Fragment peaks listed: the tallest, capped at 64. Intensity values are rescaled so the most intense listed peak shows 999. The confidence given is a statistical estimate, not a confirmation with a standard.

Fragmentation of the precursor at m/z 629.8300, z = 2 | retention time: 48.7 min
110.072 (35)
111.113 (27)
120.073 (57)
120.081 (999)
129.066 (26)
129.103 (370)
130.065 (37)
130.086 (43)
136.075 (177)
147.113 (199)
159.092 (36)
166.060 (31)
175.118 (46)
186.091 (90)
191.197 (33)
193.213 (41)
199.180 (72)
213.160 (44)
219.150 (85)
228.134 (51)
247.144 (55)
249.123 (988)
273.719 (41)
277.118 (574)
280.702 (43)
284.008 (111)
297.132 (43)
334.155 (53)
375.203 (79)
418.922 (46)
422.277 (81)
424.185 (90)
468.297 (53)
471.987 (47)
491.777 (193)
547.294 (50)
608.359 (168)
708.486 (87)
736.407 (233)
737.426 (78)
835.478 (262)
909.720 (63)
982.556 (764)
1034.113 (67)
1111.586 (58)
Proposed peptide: FEFVQWFKK
Match probability: 0.90
Runners-up: none
Modified residues: none; Theoretical neutral mass: 1257.6546 Da; Mass error: -7.3 ppm; Intensity explained: 80%; Bonds covered: 7 of 8; Protein's organism: Homo sapiens
Fragment matches:
- y1, 147.11
- y3, 422.28
- y4, 608.36
- y5, 736.41
- y6, 835.48
- y7, 982.56
- y7++, 491.78
- y8, 1111.59
- b2, 277.12
- b3, 424.19
- y1-H2O, 129.10
- y1-NH3, 130.09
- y8-H2O++, 547.29
- a2, 249.12
- internal FV-CO, 219.15
- internal VQ, 228.13
- internal FV, 247.14
- internal WF, 334.16
- internal FVQ, 375.20
- imm. F, 120.08
- imm. W, 159.09

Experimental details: The sample was prepared from Homo sapiens. Fragmentation technique: HCD.